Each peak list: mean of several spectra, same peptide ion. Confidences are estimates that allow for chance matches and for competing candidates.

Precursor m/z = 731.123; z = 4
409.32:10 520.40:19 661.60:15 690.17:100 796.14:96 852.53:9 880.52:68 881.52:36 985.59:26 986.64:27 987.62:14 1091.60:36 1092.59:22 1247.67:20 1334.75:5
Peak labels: 690.17 is y12^2, 880.52 is b7, 881.52 is b7 13C, 1091.60 is b9, 986.64 is y8, 1092.59 is b9 13C, 1247.67 is b22^2 or y10-NH3, 520.40 is b4-H2O, 661.60 is y11^2, 987.62 is y8 13C, 409.32 is a3, 852.53 is a7
ID: HWITVNEPNIEPIGGYDQGYLPPRR, fairly high
PTMs: none; Molecular formula: C133H197N37O38; Monoisotopic mass: 2920.4620 Da; Explained intensity: 75%; Stretches of unproven order: H1-E7, P8-N9, I10-I13, G15-D17, Q18-R25

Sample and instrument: Sample origin: Zea mays. Peptide fragmentation: HCD. The fragment scans are low resolution (about ±0.5 m/z).